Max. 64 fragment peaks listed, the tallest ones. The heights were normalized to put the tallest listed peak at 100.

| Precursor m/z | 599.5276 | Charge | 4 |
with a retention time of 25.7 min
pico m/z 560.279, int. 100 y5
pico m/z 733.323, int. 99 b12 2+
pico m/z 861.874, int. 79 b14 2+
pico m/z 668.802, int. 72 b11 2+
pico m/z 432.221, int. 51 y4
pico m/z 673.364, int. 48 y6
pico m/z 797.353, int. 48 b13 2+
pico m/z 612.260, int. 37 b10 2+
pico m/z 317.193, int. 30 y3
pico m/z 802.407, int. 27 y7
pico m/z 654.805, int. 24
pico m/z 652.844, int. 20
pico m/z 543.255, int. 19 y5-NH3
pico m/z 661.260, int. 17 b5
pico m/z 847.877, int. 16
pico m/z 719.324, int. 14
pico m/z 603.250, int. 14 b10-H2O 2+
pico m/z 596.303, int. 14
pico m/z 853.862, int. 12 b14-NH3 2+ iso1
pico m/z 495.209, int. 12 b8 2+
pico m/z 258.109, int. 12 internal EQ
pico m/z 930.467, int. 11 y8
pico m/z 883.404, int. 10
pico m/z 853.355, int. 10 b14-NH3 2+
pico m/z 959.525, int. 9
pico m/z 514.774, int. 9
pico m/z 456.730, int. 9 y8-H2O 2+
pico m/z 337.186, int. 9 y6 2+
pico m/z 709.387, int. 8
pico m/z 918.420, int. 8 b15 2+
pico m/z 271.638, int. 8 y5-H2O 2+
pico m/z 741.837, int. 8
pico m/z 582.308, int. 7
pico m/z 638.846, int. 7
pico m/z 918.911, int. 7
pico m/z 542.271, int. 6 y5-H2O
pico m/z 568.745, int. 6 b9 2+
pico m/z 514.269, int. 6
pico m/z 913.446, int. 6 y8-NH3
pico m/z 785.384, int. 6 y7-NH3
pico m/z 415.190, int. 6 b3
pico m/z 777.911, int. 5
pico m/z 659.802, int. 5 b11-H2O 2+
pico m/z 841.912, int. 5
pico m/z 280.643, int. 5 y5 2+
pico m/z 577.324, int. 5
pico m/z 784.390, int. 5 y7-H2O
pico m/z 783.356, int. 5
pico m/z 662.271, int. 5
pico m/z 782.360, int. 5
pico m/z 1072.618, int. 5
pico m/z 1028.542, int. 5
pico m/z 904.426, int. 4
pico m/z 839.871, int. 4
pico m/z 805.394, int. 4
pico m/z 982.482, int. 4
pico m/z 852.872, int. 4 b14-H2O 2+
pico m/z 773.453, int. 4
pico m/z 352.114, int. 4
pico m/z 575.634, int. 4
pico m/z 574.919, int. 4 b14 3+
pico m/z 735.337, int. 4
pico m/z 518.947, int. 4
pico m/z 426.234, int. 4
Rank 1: REEMDGRDFSLEQELQDAAR
Estimated probability: 0.99
PTMs: none
Elemental formula: C97H155N31O38S
Monoisotopic mass: 2394.0870 Da
Matched intensity: 77%
Bonds covered: 12 of 19
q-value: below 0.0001
Precursor neutral mass: 2394.081 Da
Order taken from the database: R1-E3, M4-D5, G6-D8, A18-R20

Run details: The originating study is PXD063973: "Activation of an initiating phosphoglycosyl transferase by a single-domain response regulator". Organism of origin: Myxococcus xanthus DK 1622. The sample: strain: DK1622 background; material: cells. The protein sample was treated with trypsin for digestion. Note that the data were acquired on Orbitrap Exploris 480 with HCD fragmentation.